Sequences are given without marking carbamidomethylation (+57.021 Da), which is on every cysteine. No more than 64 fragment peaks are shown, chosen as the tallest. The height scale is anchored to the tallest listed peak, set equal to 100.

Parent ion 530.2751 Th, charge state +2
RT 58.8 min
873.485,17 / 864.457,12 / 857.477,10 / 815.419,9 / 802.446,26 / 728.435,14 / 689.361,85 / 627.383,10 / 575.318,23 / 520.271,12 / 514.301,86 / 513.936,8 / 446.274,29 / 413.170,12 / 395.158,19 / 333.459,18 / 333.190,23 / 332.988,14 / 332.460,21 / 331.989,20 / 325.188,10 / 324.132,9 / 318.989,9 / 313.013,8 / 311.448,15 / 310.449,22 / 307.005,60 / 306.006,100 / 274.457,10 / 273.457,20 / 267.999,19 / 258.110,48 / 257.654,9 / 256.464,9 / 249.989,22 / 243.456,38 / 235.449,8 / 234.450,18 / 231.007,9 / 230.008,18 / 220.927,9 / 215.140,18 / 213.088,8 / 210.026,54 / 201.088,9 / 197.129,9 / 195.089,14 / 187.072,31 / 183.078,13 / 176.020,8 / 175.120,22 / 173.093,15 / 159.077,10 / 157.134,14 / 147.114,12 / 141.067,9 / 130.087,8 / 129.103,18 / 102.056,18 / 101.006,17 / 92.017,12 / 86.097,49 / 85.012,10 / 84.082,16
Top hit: ADALNEISAR [99%]
Formula: C43H74N14O17 | Calculated monoisotopic mass: 1058.5356 Da | Precursor error: +0.0 ppm | Matched intensity: 29% | Backbone bonds with an ion: 7 of 9 | Observed mass: 1058.536 Da | Order taken from the database: A1-D2, S8-A9
Fragment ions:
873.485,17 y8 / 864.457,12 none / 857.477,10 none / 815.419,9 none / 802.446,26 y7 / 728.435,14 none / 689.361,85 y6 / 627.383,10 none / 575.318,23 y5 / 520.271,12 none / 514.301,86 none / 513.936,8 none / 446.274,29 y4 / 413.170,12 none / 395.158,19 none / 333.459,18 none / 333.190,23 y3 / 332.988,14 none / 332.460,21 none / 331.989,20 none / 325.188,10 none / 324.132,9 none / 318.989,9 none / 313.013,8 none / 311.448,15 none / 310.449,22 none / 307.005,60 none / 306.006,100 none / 274.457,10 none / 273.457,20 none / 267.999,19 none / 258.110,48 b3 / 257.654,9 none / 256.464,9 none / 249.989,22 none / 243.456,38 none / 235.449,8 none / 234.450,18 none / 231.007,9 none / 230.008,18 none / 220.927,9 none / 215.140,18 none / 213.088,8 none / 210.026,54 none / 201.088,9 none / 197.129,9 none / 195.089,14 none / 187.072,31 b2 / 183.078,13 none / 176.020,8 none / 175.120,22 y1 / 173.093,15 none / 159.077,10 a2 / 157.134,14 none / 147.114,12 none / 141.067,9 none / 130.087,8 none / 129.103,18 none / 102.056,18 imm E / 101.006,17 none / 92.017,12 none / 86.097,49 imm L/I / 85.012,10 none / 84.082,16 none

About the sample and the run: Proteolytic enzyme: trypsin. Which instrument? Q Exactive.